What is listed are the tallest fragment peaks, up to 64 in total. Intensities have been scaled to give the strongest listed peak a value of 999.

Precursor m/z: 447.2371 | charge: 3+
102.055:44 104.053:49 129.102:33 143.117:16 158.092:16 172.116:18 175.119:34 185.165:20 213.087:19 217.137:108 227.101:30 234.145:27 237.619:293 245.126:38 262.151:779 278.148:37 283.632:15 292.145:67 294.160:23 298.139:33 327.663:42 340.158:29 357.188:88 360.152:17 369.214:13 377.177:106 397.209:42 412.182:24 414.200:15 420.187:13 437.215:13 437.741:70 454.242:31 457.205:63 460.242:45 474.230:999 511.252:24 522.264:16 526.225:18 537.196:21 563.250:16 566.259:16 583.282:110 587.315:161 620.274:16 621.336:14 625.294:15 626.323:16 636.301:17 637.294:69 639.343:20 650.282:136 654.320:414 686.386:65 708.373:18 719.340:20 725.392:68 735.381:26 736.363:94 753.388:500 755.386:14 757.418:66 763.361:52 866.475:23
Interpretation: KNNPEAVIPDSR, 99%
Calculated monoisotopic mass: 1338.6892 Da
Precursor mass error: +0.2 ppm
Cleavages seen: 9 of 11
Protein match: Tetratricopeptide repeat protein (Amuc_0543, B2UP11)
Protein's organism: Akkermansia muciniphila
Neutral mass: 1338.689 Da
Order not fixed by the main ion series: K1-N3
Annotation: 474.230: y4 | 262.151: y2 | 753.388: b7 | 654.320: b6 | 237.619: y4++ | 587.315: y5 | 583.282: b5 | 377.177: y3 | 736.363: b7-NH3 | 357.188: b3 | 637.294: b6-NH3 | 725.392: a7 | 292.145: b5++ | 757.418: y7 | 686.386: y6 | 457.205: y4-NH3 | 102.055: immonium E | 397.209: internal PEAV | 327.663: b6++ | 245.126: y2-NH3 | 175.119: y1 | 298.139: internal PEA | 454.242: b4 | 227.101: internal PE | 340.158: b3-NH3 | 735.381: b7-H2O | 412.182: internal NPEA | 294.160: y5++ | 866.475: b8 | 213.087: internal PD | 360.152: y3-NH3 | 626.323: a6 | 566.259: b5-NH3 | 158.092: y1-NH3 | 283.632: b5-NH3++ | 437.215: b4-NH3
Further peaks fit a co-eluting peptide: MLSCPESK (2+, m/z 447.71): 234.145: y2 | 460.242: y4 | 563.250: y5 | 650.282: y6 | 763.361: y7

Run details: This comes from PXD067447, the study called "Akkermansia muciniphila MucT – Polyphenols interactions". Source species: Akkermansia muciniphila ATCC BAA-835. The sample: strain: MucT (ATCC BAA-835); material: cells; medium: basal medium; treatment: vehicle control; time: 21 h. For digestion, trypsin was used. Acquired on Orbitrap Exploris 480 with HCD.